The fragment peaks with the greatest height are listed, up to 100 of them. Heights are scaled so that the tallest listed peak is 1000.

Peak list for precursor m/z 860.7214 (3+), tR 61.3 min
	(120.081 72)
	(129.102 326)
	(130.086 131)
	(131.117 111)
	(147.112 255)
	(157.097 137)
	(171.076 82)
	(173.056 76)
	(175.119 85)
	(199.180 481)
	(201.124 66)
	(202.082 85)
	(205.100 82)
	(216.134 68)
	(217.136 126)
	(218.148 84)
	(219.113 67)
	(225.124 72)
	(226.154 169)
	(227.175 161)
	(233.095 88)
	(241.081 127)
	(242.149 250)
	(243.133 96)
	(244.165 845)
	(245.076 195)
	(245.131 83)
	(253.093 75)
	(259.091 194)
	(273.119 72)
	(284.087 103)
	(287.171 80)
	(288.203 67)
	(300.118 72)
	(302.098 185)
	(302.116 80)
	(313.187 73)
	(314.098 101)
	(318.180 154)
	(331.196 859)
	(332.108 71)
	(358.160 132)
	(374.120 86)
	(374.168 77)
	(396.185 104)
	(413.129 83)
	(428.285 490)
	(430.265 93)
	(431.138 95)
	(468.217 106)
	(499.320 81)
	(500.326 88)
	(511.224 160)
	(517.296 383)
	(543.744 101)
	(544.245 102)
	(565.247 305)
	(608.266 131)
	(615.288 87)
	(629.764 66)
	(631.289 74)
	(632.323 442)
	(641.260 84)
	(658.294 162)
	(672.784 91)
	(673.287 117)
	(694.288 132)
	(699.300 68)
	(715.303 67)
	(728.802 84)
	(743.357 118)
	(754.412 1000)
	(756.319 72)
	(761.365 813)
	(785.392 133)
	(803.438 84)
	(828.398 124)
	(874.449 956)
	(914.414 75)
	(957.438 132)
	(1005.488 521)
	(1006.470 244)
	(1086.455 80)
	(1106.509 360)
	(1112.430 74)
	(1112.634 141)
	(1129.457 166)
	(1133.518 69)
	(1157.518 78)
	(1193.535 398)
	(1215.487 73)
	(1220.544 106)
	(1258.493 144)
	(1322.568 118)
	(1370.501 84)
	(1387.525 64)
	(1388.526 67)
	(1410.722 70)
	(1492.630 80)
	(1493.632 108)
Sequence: [+43.0058]-SKDHFGLEGDEESTMLEDSVSPK
P(correct): 0.99
Other possibilities: nothing close
Modified residues: carbamylation on the N-terminus
Elemental formula: C107H166N28O44S
Precursor mass error: +3.5 ppm
Cleavages seen: 18 of 22
Protein: Talin-1 (TLN1, Q9Y490)
Species: Homo sapiens
Measured neutral mass: 2579.142 Da
Order taken from the database: S1-D3, G9-D10, S13-T14
Annotation: 120.081 (immonium F), 129.102 (y1-H2O), 130.086 (y1-NH3), 147.112 (y1), 157.097 (y3-H2O++), 173.056 (int(GD)), 205.100 (int(TM-CO)), 217.136 (int(ML-CO)), 225.124 (int(LE-H2O)), 226.154 (y2-H2O), 233.095 (int(TM)), 241.081 (int(EE-H2O)), 243.133 (int(LE)), 244.165 (y2), 245.076 (int(DE)), 245.131 (int(ML)), 253.093 (int(DH)), 259.091 (int(EE)), 284.087 (int(EGD-H2O)), 302.098 (int(EGD)), 313.187 (y3-H2O), 314.098 (int(EDS-H2O)), 318.180 (int(FGL)), 331.196 (y3), 332.108 (int(EDS)), 358.160 (b6++), 374.120 (int(DEE)), 374.168 (b3), 430.265 (y4), 431.138 (int(EGDE)), 511.224 (b4), 517.296 (y5), 565.247 (b10++), 629.764 (b11++), 632.323 (y6), 641.260 (b5-NH3), 658.294 (b5), 694.288 (b12++), 728.802 (b13-H2O++), 743.357 (y7-H2O), 761.365 (y7), 828.398 (b7), 874.449 (y8), 957.438 (b8), 1005.488 (y9)

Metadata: Organism: Homo sapiens. Recorded for this sample: clinical group: histologically normal; time: adult; material: CD8+ T cells; extract: basic reversed-phase peptide fractionation; method: basic reversed-phase fractionation, LTQ Orbitrap Elite; fraction: 24. The proteins were cleaved with trypsin. The fragmentation method was HCD.